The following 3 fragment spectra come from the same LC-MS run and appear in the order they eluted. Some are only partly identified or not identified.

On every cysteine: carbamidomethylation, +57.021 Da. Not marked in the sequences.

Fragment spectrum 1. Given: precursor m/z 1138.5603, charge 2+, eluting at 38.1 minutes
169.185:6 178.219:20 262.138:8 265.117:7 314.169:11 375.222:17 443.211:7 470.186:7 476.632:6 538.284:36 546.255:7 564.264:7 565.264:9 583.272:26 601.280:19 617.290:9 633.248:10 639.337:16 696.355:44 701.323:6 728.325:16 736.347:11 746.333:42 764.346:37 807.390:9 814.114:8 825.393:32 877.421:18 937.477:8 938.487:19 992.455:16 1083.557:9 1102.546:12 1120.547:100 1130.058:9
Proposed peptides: not identified
Measured neutral mass: 2275.106 Da

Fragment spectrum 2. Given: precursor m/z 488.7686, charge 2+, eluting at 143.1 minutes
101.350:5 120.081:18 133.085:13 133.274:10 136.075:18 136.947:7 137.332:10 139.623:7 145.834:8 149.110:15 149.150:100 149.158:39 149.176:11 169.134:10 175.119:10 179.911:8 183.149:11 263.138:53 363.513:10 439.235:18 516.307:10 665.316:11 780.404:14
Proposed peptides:
1. VYPTQGRR	leaning
Measured neutral mass: 975.523 Da
Fragment matches:
136.08  Imm-Y
175.12  y1
263.14  b2
439.24  y7^2+
516.31  y4

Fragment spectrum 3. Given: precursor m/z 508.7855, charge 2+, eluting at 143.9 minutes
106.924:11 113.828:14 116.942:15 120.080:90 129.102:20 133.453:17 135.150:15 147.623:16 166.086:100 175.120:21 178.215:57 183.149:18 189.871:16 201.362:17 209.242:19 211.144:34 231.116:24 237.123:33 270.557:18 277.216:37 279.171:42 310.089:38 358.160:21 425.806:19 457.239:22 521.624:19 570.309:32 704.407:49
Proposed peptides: unknown
Measured neutral mass: 1015.556 Da

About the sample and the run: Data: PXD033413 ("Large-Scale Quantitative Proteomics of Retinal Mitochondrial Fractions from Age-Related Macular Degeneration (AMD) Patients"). The sample is from Homo sapiens. RPE pellets freeze/thawed, differential centrifugation to organelle-enriched fraction; surfactant cocktail extraction, precipitation, on-pellet tryptic digestion; nano-LC (65 cm C18, 180 min) Orbitrap Fusion Lumos DDA, HCD, 240k MS1 (IonStar label-free). Experimental condition: material: retinal pigment epithelium, organelle-enriched fraction; clinical group: early AMD (Minnesota Grading System stage 2). enzyme=trypsin. Instrument for these spectra: Orbitrap Fusion Lumos.